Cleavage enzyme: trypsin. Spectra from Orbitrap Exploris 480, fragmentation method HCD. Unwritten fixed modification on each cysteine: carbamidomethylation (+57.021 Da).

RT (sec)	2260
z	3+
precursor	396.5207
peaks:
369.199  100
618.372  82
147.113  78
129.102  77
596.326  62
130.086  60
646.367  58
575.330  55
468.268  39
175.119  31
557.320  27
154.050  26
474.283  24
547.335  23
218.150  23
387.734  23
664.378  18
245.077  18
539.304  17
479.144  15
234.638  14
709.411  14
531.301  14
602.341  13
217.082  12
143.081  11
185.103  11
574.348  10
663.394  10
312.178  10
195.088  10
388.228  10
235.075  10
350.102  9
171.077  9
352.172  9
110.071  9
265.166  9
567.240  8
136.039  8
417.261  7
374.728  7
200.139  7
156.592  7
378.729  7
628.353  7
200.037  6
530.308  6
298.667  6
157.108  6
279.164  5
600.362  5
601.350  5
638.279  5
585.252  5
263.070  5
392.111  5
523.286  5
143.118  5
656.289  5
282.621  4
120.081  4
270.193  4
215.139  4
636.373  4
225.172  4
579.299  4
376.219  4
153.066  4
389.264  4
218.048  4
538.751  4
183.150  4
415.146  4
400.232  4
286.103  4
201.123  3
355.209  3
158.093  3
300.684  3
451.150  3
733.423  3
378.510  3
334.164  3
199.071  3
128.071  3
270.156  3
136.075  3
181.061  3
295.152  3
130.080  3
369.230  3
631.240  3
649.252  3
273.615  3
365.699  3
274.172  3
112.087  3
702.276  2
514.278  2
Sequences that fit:
1. SM[Oxidation]DEIGAVGHR - 99%
Modified residues: oxidation on M2 | Chemical formula: C47H78N16O18S | Precursor error: +0.2 ppm | Share of listed intensity explained: 33% | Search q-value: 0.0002 | Precursor neutral mass: 1186.540 Da | Order not shown by the fragments: S1-M2
Peak labels:
y1 +R: 175.119
y2 +H: 312.178
y2²⁺: 156.592
y3 +G: 369.199
y3²⁺: 185.103
y4 +V: 468.268
y4²⁺: 234.638
y5 +A: 539.304
y5²⁺: 270.156
y6 +G: 596.326
y6²⁺: 298.667
y7 +I: 709.411
y7²⁺: 355.209
b2 +SM[Oxidation]: 235.075
b3 +D: 350.102
b4 +E: 479.144
b6 +IG: 649.252
y1-H2O: 157.108
y1-NH3: 158.093
y2-NH3: 295.152
y3-NH3: 352.172
y6-NH3: 579.299
b2-CH4SO: 171.077
b3-CH4SO: 286.103
b4-CH4SO: 415.146
b6-CH4SO: 585.252
b6-H2O: 631.240
b7-CH4SO: 656.289
b7-H2O: 702.276
a4: 451.150
M[Oxidation]DE internal: 392.111
H immonium: 110.071
R-NH3 immonium: 112.087